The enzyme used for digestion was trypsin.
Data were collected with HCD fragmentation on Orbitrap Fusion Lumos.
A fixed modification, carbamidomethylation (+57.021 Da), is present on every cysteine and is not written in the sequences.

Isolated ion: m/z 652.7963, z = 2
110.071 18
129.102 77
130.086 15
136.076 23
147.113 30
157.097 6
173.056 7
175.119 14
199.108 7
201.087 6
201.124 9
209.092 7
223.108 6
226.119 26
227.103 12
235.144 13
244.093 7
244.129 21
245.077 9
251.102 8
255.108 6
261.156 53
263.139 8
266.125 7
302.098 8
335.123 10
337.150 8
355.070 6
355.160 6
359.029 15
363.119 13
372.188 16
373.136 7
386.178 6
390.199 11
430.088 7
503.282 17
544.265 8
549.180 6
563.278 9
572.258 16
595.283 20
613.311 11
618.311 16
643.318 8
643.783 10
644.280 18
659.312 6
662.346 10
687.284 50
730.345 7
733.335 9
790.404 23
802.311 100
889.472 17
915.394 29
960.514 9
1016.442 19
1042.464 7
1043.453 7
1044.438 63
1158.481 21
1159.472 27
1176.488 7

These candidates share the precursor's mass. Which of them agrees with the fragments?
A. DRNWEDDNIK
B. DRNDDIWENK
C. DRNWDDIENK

The answer is C.

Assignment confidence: very strong
Matched peaks: y1 = 147.11, y2 = 261.16, y3 = 390.20, y4 = 503.28, y5 = 618.31, y6 = 733.34, y9^2 = 595.28, b3 = 386.18, b4 = 572.26, b5 = 687.28, b6 = 802.31, b7 = 915.39, b8 = 1044.44, b9 = 1158.48, y1-H2O = 129.10, y1-NH3 = 130.09, y2-NH3 = 244.13, y3-H2O = 372.19, b2-NH3 = 255.11, a4 = 544.27, a8 = 1016.44, precursor-NH3^2 = 644.28, int. EN = 244.09